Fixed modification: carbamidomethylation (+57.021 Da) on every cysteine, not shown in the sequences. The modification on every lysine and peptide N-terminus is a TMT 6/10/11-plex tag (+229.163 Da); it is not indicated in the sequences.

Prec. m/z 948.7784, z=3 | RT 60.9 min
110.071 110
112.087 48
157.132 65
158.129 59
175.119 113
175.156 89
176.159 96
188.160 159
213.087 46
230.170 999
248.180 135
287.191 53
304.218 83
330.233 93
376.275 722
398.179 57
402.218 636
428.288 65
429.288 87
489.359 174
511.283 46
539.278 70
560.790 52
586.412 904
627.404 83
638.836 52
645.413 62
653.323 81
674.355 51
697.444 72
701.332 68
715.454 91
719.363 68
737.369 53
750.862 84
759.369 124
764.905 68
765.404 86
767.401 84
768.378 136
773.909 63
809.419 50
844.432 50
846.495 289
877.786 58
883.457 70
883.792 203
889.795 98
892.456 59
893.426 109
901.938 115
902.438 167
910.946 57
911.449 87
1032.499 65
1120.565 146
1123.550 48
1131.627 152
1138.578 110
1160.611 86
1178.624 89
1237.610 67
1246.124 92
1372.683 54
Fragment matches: 110.071: immonium H | 112.087: immonium R-17 | 230.170: tag ion | 287.191: b1 | 376.275: y1 | 402.218: b2 | 489.359: y2 | 511.283: a3 | 539.278: b3 | 560.790: b8-98(2+) | 586.412: y3 | 638.836: b9-98(2+) | 653.323: b4 | 697.444: y4-18 | 715.454: y4 | 764.905: y12-98(2+) | 765.404: y12-98(2+) M+1 | 809.419: b5 | 846.495: y5 | 892.456: b6-98 | 1120.565: b8-98 | 1131.627: y8
Putative peptide: GDHNRT(ph)LDRS(ph)GDLGDMEPLK 99%
Modifications: phosphorylation on T6 and phosphorylation on S10
Theoretical neutral mass: 2843.3080 Da
Share of listed intensity explained: 58%
Cleavages seen: 11 of 19
Source protein: Catenin delta-1 (CTNND1, O60716)
Position in protein: 911-930
Measured neutral mass: 2843.313 Da

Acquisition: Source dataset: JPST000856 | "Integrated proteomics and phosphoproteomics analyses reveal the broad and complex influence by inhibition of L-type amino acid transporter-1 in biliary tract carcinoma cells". In terms of species, the sample is from Homo sapiens. Proteins were proteolysed with trypsin. Tandem mass spectra were obtained on Q Exactive.